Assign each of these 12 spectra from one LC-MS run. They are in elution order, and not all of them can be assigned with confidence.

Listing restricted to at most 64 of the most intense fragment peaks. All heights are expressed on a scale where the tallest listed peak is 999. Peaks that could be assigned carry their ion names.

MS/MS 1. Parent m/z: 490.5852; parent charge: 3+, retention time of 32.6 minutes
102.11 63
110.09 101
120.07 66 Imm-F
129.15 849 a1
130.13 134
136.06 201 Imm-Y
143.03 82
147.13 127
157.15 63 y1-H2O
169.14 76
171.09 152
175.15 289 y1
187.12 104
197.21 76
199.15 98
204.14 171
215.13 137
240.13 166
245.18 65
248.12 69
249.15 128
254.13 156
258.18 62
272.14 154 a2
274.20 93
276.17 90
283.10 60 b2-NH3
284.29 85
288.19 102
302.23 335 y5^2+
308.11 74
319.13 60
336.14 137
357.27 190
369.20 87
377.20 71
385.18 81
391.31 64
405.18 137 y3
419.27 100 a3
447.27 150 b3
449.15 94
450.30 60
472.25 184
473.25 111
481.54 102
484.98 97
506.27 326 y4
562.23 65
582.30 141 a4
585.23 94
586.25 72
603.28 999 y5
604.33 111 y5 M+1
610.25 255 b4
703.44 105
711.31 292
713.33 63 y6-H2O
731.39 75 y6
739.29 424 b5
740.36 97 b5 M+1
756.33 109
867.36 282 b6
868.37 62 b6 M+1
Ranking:
* RE(+14.02)FYEKPTTER (prob. 80%)
* R(+14.02)EFYEKPTTER (prob. 5%)
The site of the modification is ambiguous.

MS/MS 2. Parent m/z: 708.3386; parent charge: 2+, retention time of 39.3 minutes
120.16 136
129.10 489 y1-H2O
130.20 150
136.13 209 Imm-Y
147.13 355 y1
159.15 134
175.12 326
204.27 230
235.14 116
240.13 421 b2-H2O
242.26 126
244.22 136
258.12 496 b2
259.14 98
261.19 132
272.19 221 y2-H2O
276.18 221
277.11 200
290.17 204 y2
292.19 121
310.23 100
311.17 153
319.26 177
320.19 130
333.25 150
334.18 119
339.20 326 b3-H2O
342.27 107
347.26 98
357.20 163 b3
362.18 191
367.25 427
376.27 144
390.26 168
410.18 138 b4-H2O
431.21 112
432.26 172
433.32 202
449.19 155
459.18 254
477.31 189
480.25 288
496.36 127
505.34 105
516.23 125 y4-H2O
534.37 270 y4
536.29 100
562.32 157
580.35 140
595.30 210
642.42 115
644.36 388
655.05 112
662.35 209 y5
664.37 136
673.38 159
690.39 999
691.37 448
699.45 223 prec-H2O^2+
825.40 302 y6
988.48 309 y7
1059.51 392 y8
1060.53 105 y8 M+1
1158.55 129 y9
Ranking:
* EQVAYYKEDE(+14.02)K (prob. 70%)
* EQVAYYKE(+14.02)DEK (prob. 15%)
* another sequence or form (prob. 15%)
The site of the modification is ambiguous.

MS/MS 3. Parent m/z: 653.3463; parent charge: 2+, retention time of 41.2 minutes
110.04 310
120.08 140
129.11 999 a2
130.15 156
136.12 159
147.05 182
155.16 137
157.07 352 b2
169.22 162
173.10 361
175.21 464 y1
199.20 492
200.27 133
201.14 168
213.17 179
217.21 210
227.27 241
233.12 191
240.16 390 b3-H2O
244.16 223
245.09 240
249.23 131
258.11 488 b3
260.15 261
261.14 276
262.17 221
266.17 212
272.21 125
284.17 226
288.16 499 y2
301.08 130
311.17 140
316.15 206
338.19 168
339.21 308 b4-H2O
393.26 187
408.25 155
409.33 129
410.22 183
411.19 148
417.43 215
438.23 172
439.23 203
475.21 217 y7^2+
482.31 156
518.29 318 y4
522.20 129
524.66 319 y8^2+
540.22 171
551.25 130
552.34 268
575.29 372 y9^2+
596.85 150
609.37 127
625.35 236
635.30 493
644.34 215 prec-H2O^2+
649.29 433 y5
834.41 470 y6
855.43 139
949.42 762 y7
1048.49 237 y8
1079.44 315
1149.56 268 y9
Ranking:
* GVTVDK(+57.02)MTELR (prob. 75%)
* another sequence or form (prob. 25%)

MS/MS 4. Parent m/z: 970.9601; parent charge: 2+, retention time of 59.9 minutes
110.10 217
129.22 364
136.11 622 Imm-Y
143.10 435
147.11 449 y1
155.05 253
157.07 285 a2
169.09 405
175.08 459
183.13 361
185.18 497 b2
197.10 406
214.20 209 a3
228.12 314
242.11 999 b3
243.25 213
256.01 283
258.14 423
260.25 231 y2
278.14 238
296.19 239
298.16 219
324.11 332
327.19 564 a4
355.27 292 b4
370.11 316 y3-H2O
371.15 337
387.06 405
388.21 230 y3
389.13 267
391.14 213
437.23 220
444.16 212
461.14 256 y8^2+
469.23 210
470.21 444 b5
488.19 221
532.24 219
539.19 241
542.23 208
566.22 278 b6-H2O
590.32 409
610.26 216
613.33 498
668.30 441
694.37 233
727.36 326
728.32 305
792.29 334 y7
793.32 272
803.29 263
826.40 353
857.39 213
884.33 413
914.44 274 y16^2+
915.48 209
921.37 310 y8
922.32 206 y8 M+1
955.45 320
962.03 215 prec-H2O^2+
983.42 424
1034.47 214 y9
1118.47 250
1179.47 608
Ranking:
* LAGIN(+0.98)NC(+57.02)YLEGEM(+15.99)AQIK (prob. 65%)
* LAGINN(+0.98)C(+57.02)YLEGEM(+15.99)AQIK (prob. 30%)
The site of the modification is ambiguous.

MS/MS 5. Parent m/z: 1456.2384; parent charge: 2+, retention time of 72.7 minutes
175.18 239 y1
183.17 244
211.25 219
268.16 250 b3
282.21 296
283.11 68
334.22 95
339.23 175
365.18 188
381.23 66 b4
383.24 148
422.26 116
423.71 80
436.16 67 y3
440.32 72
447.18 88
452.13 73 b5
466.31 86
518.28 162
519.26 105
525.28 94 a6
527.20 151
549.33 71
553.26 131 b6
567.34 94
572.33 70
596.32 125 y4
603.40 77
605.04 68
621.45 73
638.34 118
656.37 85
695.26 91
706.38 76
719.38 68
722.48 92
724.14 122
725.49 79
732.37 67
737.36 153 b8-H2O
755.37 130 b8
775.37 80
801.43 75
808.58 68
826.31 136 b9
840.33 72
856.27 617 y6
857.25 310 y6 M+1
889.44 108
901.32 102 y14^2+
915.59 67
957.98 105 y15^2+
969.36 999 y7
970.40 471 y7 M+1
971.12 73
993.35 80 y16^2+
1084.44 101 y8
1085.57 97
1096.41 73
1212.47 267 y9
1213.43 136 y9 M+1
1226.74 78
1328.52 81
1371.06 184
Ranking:
* GIPIATTTAVALAEHHDKDLPYC(+57.02)FNR picked at isotope +1 (prob. 99%)
Modifications: carbamidomethylation on C23; Monoisotopic mass: 2909.4494 Da; Residues whose order the peaks leave open: G1-P3, A13-D17, P21-Y22, F24-N25

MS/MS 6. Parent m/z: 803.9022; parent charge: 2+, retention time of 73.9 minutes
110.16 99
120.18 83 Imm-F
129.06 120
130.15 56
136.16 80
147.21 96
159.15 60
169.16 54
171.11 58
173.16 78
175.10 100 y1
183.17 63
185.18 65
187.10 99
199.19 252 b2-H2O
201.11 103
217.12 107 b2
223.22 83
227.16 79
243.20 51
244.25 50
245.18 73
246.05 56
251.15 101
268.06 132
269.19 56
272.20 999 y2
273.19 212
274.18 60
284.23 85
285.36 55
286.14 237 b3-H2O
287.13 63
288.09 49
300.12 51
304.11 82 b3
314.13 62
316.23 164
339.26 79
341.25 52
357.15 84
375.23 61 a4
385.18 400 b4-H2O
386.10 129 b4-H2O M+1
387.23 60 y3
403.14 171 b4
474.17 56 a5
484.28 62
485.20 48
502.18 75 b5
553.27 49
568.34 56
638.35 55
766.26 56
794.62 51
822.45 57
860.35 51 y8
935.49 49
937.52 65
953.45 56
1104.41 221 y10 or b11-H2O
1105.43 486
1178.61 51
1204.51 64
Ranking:
* DTSVVPFASAFPDPR picked at isotope +1 (prob. 99%)
Modifications: none; Monoisotopic mass: 1604.7835 Da; Residues whose order the peaks leave open: D1-T2, P6-F7, A8-P12

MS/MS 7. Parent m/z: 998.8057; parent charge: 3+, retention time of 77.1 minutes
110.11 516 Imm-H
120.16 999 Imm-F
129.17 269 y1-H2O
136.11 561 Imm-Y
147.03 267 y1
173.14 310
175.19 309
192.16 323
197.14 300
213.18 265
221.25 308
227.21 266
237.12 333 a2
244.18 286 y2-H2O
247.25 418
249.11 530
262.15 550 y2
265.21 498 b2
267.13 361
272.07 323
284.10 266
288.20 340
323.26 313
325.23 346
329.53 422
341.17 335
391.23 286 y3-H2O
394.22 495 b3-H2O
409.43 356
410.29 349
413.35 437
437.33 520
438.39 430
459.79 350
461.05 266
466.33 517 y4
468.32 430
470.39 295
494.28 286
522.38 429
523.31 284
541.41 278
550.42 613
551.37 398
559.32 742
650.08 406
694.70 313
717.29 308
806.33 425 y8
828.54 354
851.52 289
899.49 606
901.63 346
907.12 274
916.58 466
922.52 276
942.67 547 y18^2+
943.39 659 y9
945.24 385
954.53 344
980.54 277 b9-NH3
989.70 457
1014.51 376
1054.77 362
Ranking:
* YTFAGETVQLSPSQGENQLHGGPEGFDK picked at isotope +1 (prob. 85%)
* another sequence or form (prob. 15%)
Modifications: none; Monoisotopic mass: 2992.3839 Da; Residues whose order the peaks leave open: Y1-T2, F3-L10, S11-L19, G21-E24, G25-F26

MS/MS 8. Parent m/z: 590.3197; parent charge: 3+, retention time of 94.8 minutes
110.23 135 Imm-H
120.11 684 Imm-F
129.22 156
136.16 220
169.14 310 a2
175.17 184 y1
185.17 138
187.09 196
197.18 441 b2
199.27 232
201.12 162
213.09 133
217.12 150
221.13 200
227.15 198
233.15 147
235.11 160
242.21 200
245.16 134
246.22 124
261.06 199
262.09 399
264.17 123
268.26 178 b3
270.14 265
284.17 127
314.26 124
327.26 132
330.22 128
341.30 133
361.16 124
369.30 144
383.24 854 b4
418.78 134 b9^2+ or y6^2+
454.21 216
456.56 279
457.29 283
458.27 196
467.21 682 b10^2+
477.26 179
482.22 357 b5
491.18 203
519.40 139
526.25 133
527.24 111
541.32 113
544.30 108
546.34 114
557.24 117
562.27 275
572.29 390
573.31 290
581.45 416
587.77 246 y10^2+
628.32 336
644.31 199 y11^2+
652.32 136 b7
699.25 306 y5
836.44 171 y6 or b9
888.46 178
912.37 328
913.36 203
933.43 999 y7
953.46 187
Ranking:
* (+26.02)-LGADVIGAIPHFEFTR (prob. 90%)
Modifications: an acetaldehyde adduct on the N-terminus; Monoisotopic mass: 1767.9308 Da; Residues whose order the peaks leave open: L1-G2, A8-I9, F12-T15

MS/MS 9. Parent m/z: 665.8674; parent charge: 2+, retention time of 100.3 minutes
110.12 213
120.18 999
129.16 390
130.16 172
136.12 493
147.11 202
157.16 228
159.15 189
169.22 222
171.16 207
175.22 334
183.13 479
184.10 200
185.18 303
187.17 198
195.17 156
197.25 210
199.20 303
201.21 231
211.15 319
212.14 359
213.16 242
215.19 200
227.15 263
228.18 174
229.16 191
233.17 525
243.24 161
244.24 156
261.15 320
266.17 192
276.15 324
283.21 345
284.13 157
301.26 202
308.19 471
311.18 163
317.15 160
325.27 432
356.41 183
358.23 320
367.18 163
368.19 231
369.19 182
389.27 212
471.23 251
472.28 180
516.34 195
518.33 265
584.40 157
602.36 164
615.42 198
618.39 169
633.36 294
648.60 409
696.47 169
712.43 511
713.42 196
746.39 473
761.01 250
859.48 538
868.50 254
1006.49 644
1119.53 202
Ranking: unidentified

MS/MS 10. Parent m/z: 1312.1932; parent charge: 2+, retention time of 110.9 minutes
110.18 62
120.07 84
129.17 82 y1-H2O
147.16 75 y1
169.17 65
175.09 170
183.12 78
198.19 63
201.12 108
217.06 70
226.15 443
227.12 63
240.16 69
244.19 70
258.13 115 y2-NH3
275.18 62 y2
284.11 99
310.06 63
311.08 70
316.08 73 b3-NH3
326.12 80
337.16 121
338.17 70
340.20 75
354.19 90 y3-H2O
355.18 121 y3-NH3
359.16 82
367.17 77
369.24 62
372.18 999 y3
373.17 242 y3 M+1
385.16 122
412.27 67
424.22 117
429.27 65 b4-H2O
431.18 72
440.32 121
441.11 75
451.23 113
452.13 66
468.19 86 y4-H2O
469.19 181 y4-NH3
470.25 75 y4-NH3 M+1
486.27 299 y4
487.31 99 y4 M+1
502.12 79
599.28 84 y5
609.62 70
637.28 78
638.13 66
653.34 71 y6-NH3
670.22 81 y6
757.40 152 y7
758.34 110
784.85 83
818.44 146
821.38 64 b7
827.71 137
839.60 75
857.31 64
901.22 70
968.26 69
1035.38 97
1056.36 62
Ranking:
* FGQNFLNDRFVIDSIVSAINPQK picked at isotope +1 (prob. 90%)
Modifications: none; Monoisotopic mass: 2621.3602 Da; Residues whose order the peaks leave open: F1-N7, D8-V16

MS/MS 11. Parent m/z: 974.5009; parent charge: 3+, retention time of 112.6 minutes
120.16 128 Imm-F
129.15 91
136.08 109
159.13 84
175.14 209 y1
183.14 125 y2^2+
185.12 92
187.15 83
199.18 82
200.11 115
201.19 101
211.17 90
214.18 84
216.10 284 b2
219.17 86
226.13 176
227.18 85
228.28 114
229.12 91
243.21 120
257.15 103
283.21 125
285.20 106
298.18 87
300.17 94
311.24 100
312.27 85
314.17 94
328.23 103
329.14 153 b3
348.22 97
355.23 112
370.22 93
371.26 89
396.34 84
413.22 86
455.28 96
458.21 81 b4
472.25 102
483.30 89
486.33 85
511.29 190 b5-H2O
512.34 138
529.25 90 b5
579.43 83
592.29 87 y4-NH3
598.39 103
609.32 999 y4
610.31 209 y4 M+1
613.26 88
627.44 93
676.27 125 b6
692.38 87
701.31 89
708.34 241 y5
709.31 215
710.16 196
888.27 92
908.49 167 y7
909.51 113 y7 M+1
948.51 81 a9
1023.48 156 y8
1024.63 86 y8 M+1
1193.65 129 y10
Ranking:
* SQLEAFQTAAQQISPQGLDSLVPFW(+3.99)R (prob. 90%)
Modifications: oxidation to kynurenine on W25; Monoisotopic mass: 2920.4719 Da; Residues whose order the peaks leave open: S1-Q2, Q7-Q16, G17-L18, S20-L21, P23-F24

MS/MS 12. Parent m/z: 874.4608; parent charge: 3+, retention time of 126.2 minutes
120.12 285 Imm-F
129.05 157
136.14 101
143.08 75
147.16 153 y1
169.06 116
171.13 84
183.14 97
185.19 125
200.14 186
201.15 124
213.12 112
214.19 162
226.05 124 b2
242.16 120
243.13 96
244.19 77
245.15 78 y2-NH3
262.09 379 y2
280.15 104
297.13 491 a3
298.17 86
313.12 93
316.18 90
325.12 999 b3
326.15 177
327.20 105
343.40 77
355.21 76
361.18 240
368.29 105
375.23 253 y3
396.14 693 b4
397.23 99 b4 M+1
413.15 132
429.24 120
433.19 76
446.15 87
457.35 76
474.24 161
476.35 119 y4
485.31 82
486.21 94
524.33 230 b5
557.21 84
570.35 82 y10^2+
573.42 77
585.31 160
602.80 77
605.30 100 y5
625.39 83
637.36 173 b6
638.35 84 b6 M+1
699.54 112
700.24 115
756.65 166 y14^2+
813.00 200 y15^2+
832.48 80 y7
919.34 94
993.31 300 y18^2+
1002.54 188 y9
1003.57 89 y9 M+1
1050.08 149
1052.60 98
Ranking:
* (-18.01)-ENVAQLFNVLLGDSHGLNIETLDK (prob. 70%)
* another sequence or form (prob. 30%)

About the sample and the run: The sample was sourced from Salmonella phage SPN3US. The sample: material: cells; medium: M9CA medium with glucose. Digest: trypsin. Mass spectrometer used: Orbitrap Fusion Lumos. The fragment scans are low resolution (about ±0.5 m/z).